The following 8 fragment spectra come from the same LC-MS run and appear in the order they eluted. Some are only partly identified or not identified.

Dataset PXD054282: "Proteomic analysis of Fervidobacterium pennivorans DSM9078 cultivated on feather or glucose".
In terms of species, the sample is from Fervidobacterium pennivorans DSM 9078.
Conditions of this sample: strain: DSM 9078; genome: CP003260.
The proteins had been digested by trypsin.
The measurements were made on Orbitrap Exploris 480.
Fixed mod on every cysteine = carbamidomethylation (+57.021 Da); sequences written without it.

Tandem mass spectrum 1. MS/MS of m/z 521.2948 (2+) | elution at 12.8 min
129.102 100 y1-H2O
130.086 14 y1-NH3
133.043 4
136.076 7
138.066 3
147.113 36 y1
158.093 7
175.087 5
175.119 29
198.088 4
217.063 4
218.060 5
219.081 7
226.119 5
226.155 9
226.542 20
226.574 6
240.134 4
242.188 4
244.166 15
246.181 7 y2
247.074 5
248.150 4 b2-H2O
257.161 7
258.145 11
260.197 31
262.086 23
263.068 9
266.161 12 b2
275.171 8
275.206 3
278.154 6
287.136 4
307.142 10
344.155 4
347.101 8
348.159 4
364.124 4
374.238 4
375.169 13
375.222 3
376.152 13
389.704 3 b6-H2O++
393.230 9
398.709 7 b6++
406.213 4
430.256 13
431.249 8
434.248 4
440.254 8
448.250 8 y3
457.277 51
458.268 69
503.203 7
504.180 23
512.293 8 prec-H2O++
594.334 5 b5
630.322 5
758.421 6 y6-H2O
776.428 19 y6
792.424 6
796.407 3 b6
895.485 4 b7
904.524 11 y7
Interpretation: HKAEKW(+15.99)VK [0.90]
Calculated monoisotopic mass: 1040.5767 Da | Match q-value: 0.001 | Observed mass: 1040.575 Da

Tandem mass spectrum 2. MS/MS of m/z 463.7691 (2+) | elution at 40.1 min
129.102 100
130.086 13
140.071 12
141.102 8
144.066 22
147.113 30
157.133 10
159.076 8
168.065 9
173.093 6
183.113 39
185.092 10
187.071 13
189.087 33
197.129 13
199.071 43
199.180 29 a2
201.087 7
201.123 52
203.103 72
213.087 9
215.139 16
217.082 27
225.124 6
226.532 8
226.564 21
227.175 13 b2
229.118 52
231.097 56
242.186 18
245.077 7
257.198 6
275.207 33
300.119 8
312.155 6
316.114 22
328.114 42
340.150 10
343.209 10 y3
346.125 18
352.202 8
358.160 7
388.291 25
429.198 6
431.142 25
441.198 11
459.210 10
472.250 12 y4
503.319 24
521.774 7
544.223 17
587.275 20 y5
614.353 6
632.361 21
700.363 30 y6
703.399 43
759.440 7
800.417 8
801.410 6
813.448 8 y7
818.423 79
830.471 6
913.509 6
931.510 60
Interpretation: ILIDEPAR [0.85]
Calculated monoisotopic mass: 925.5233 Da | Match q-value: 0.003 | Observed mass: 925.524 Da | Termini: one end was not made by the enzyme

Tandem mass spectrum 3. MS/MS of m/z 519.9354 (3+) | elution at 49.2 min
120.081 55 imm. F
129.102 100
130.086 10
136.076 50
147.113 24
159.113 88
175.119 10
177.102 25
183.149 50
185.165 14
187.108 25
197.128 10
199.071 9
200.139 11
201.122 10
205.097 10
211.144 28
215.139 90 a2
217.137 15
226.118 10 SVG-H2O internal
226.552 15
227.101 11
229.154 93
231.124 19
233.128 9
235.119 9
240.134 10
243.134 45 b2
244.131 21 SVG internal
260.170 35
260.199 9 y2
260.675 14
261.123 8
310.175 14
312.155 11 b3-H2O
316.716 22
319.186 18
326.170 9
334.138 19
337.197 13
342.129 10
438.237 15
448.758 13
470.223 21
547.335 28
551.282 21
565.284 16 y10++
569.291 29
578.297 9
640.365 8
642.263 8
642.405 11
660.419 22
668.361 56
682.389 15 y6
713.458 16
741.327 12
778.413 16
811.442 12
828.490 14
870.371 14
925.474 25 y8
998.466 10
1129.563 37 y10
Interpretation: LESVGFNEGHVEKL [0.90]
Calculated monoisotopic mass: 1556.7835 Da | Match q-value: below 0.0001 | Observed mass: 1556.784 Da | Termini: one end was not made by the enzyme

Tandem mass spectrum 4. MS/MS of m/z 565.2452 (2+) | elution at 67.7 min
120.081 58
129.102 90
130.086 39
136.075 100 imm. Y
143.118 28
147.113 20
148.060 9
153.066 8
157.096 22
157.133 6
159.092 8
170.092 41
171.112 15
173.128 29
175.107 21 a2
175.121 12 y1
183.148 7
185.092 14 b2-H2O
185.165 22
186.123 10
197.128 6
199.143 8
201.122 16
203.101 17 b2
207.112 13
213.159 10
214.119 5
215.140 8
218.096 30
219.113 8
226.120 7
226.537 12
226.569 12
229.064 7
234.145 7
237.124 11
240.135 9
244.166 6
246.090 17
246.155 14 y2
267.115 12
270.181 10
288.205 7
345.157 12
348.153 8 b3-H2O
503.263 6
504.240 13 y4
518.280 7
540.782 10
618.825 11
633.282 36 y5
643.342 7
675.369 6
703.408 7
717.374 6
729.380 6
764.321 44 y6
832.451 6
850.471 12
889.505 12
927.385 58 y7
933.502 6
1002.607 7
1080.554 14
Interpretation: TTYMEEEAR [0.99]
Calculated monoisotopic mass: 1128.4757 Da | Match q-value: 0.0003 | Observed mass: 1128.476 Da | Termini: one end was not made by the enzyme

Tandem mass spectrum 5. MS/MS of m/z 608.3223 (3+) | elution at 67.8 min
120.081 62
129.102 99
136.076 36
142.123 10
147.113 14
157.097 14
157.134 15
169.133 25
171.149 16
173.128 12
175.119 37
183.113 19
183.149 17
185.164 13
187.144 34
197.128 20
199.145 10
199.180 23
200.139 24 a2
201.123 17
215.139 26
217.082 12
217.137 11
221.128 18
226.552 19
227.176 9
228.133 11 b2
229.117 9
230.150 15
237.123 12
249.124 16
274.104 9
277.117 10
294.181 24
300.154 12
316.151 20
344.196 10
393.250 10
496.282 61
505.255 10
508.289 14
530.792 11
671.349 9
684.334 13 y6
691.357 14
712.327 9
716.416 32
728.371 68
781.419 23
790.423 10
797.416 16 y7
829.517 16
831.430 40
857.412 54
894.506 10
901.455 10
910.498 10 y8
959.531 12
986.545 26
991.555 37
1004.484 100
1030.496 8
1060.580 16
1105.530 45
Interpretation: QVVVETADALIKEHGVD [0.65]
Observed mass: 1821.945 Da

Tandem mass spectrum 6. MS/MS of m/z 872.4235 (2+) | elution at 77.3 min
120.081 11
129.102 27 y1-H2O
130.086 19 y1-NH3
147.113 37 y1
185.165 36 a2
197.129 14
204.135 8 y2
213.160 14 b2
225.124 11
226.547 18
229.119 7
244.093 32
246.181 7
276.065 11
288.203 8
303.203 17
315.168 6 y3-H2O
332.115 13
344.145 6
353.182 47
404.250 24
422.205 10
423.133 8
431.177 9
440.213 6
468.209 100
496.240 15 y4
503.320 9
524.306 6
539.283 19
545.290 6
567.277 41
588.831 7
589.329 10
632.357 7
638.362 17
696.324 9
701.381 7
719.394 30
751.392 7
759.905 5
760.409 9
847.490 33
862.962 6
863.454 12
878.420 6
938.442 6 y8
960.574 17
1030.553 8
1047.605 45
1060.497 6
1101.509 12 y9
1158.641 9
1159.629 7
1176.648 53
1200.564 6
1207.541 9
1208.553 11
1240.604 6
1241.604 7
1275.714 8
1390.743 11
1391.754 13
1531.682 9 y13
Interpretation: VISDEVYDDLVYEGK [0.99]
Calculated monoisotopic mass: 1742.8251 Da | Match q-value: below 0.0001 | Observed mass: 1742.832 Da | Termini: one end was not made by the enzyme

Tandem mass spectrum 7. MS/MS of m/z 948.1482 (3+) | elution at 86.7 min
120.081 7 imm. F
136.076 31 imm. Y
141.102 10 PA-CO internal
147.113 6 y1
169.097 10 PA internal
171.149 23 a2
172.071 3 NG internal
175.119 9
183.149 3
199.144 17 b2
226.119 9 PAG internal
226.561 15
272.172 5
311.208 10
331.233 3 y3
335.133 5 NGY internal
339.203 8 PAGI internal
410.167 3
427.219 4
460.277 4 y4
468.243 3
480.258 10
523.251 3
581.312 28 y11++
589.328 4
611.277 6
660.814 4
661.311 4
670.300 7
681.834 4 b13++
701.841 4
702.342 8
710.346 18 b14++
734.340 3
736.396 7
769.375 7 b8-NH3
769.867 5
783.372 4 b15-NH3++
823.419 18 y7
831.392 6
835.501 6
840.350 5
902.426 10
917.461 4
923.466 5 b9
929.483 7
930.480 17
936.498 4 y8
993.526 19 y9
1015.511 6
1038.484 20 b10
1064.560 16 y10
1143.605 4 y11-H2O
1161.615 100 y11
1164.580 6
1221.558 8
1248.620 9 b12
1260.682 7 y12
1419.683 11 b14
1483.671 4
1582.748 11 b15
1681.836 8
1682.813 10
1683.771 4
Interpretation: VVTDQTAAHDPLNGYVPAGISFEEALK [0.99]
Calculated monoisotopic mass: 2841.4185 Da | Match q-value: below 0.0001 | Observed mass: 2841.423 Da | Termini: one end was not made by the enzyme

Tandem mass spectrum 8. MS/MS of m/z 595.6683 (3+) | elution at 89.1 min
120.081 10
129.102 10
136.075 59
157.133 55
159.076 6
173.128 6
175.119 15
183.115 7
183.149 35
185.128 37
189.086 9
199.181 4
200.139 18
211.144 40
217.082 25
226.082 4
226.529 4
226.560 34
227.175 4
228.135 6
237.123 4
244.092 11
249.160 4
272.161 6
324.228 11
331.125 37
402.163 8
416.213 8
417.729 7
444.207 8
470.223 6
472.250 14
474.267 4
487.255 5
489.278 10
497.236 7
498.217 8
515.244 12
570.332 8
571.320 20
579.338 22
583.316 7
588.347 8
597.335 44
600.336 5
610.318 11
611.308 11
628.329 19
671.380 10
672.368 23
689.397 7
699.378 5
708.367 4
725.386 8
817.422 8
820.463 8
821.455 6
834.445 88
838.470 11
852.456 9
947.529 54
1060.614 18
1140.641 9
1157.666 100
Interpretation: unidentified
Observed mass: 1783.983 Da